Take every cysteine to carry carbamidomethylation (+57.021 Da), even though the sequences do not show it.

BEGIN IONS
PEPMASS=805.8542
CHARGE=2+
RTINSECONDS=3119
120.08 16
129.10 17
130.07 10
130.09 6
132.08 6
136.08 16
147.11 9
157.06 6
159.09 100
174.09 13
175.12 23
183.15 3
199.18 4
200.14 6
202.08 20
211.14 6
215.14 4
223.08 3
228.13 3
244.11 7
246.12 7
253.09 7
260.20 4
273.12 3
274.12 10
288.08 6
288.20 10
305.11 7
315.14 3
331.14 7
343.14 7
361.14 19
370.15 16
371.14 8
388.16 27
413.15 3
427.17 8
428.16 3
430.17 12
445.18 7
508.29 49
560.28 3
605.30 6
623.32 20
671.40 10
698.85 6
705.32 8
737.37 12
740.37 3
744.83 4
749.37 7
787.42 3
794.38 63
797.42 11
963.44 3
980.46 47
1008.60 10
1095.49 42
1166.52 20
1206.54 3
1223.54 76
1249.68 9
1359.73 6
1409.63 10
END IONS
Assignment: NSWGADWGNN(deam)GYIR 0.99
Molecular formula: C71H95N21O23
Theoretical neutral mass: 1609.6910 Da
Mass error: +1.8 ppm
Organism: Psylliodes chrysocephalus
Order not fixed by the main ion series: N1-S2, G8-N9, G11-Y12
Peak annotations:
| m/z | ion |
|---|---|
| 136.08 | immonium Y |
| 159.09 | immonium W |
| 174.09 | a2 |
| 175.12 | y1 |
| 202.08 | b2 |
| 244.11 | WG internal |
| 246.12 | SW-CO internal |
| 274.12 | SW internal |
| 288.20 | y2 |
| 315.14 | WGA internal |
| 331.14 | SWG internal |
| 370.15 | b3-H2O |
| 371.14 | b3-NH3 |
| 388.16 | b3 |
| 427.17 | b4-H2O |
| 428.16 | b4-NH3 |
| 430.17 | WGAD internal |
| 445.18 | b4 |
| 508.29 | y4 |
| 623.32 | y5 |
| 705.32 | y12²⁺ |
| 794.38 | y7 |
| 963.44 | y8-NH3 |
| 980.46 | y8 |
| 1095.49 | y9 |
| 1166.52 | y10 |
| 1223.54 | y11 |
| 1409.63 | y12 |

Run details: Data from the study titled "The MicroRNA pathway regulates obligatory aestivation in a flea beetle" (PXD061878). The sample derives from Psylliodes chrysocephalus. The sample: material: whole body, adult females (pool of 4). The digesting enzyme was trypsin. Acquisition details: instrument Q Exactive, fragmentation HCD.